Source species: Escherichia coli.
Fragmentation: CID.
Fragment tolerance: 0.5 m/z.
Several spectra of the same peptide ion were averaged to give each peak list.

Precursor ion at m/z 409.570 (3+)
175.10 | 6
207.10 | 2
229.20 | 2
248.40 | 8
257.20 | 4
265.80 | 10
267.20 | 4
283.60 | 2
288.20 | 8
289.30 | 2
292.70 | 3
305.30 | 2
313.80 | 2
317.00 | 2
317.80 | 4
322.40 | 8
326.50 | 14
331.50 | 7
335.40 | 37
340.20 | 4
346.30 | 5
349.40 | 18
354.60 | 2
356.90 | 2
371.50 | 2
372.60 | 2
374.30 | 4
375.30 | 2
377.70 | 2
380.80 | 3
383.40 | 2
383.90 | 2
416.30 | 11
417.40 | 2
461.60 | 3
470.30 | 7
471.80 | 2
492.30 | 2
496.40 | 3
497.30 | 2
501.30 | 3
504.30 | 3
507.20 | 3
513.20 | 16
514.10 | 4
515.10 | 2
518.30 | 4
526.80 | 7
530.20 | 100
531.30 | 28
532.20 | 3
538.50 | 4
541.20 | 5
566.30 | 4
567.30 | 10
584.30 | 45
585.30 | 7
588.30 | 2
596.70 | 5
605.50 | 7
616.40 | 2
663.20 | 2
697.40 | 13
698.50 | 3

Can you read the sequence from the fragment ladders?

Precursor: m/z 409.570; charge: 3+; neutral mass: 1225.688 Da.

y ions: C-terminus first, starting mass water plus a proton (19.018):
y1 175.10: +156.08 = R
y2 288.20: +113.10 = L/I
y3 416.30: +128.10 = K/Q
y4 530.20: +113.90 = N
From the last y ion up to MH+: 696.50 = an open gap

The b ions, taken from the N-terminus, build up from a proton (1.007):
b ion 513.20: +512.19 = an open gap
b ion 584.30: +71.10 = A
b ion 697.40: +113.10 = L/I

Sequence with mass gaps: {512.19}ALN(K/Q)LR. Leu and Ile weigh the same, so both are written L.

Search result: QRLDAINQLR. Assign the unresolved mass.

QRLD accounts for the 512.19 gap (calc. 512.271).
Peptide mass: 1225.689 Da (calculated).

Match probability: 99%
Ion assignments: y1 = 175.10, y4++ = 265.80, y2 = 288.20, y5++ = 322.40, b6++ = 349.40, y3 = 416.30, y3 M+1 = 417.40, y8++ = 471.80, b4 = 513.20, b4 M+1 = 514.10, b9++ = 526.80, y4 = 530.20, y4 M+1 = 531.30, b5-NH3 = 567.30, b5 = 584.30, b5 M+1 = 585.30, b6 = 697.40, b6 M+1 = 698.50